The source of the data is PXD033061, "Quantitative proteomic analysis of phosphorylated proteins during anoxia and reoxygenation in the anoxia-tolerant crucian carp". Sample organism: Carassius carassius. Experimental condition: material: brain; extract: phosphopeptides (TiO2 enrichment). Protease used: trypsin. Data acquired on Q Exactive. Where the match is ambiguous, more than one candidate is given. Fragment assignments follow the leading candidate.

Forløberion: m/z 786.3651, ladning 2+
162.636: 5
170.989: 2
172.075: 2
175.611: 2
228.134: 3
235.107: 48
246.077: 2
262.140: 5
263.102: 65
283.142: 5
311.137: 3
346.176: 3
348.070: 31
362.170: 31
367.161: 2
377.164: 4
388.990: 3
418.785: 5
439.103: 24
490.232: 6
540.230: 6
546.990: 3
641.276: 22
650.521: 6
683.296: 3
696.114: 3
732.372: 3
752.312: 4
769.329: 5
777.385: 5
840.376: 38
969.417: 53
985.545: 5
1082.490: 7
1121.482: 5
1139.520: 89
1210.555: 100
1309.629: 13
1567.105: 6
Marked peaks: {"262.140": "y2 +DK", "377.164": "y3 +D", "540.230": "y4 +Y", "641.276": "y5 +T", "769.329": "y6 +Q", "840.376": "y7 +A", "969.417": "y8 +E", "1082.490": "y9 +L", "1139.520": "y10 +G", "1210.555": "y11 +A", "1309.629": "y12 +V", "263.102": "b2 +DF", "362.170": "b3 +V", "490.232": "b5 +AG", "752.312": "y6-NH3", "235.107": "a2", "228.134": "internal VAG"}
Sequences that fit:
#1 DFVAGLEAQTYDDK - confident
Modifications: none
Share of listed intensity explained: 80%
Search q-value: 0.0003
Protein match: Microtubule-associated protein (map4l, A0A6P6JT24)
Neutral mass: 1570.716 Da
Order taken from the database: D1-F2, D13-K14